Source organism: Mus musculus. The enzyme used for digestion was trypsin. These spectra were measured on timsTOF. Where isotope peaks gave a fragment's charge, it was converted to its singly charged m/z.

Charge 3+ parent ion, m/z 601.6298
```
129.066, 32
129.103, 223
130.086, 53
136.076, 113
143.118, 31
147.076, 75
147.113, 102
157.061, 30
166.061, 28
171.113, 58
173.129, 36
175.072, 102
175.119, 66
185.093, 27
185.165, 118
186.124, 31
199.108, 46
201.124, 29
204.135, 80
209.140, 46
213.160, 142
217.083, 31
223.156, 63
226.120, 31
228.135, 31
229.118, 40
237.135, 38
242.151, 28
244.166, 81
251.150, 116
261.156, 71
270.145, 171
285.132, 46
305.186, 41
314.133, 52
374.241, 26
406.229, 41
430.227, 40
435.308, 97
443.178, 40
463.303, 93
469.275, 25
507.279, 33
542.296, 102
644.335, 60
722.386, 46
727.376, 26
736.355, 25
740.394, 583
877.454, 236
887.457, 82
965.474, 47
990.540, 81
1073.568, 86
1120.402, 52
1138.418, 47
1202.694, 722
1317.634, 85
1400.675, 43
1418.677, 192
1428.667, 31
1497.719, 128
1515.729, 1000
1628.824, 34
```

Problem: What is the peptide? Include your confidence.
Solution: SSLPTDESVKDHTTTGK
Reliability: high, 99%
Alternative assignments: none close

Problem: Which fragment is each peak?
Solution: [(129.103, "y(1)-H2O"), (130.086, "y(1)-NH3"), (147.076, "a(2)"), (147.113, "y(1)"), (157.061, "b(2)-H2O"), (175.072, "b(2)"), (186.124, "y(2)-H2O"), (204.135, "y(2)"), (270.145, "b(3)-H2O"), (305.186, "y(3)"), (314.133, "internal PTD"), (406.229, "y(4)"), (430.227, "internal SVKD"), (443.178, "internal PTDE"), (507.279, "y(5)"), (644.335, "y(6)"), (887.457, "y(8)"), (1073.568, "y(10)"), (1317.634, "y(12)"), (1400.675, "y(13)-H2O"), (1418.677, "y(13)"), (1497.719, "y(14)-H2O"), (1515.729, "y(14)"), (1628.824, "y(15)")]

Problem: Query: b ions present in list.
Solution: b2.

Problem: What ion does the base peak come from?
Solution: The ion at m/z 1515.729 is y(14), corresponding to the last 14 residues (PTDESVKDHTTTGK), charge 1+.